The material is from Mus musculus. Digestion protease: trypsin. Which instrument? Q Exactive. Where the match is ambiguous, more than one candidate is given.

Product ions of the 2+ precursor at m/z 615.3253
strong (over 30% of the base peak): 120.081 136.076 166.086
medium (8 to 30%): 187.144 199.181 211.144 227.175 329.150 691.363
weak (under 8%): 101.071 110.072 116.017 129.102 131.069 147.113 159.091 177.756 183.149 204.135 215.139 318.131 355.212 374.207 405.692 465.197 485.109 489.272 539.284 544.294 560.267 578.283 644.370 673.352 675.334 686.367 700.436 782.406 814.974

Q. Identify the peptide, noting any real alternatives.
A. IITTDFPLYF (prob. 0.99)

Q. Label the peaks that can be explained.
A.
- 166.086: y1
- 329.150: y2
- 539.284: y4
- 227.175: b2
- 544.294: b5
- 691.363: b6
- 673.352: b6-H2O
- 199.181: a2
- 183.149: int PL-CO
- 187.144: int IT-CO
- 211.144: int PL
- 215.139: int IT
- 318.131: int TTD
- 374.207: int PLY
- 465.197: int TTDF
- 120.081: imm(F)
- 136.076: imm(Y)

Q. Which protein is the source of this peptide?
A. Ankyrin-1 (Ank1, Q02357), residues 1050 to 1059.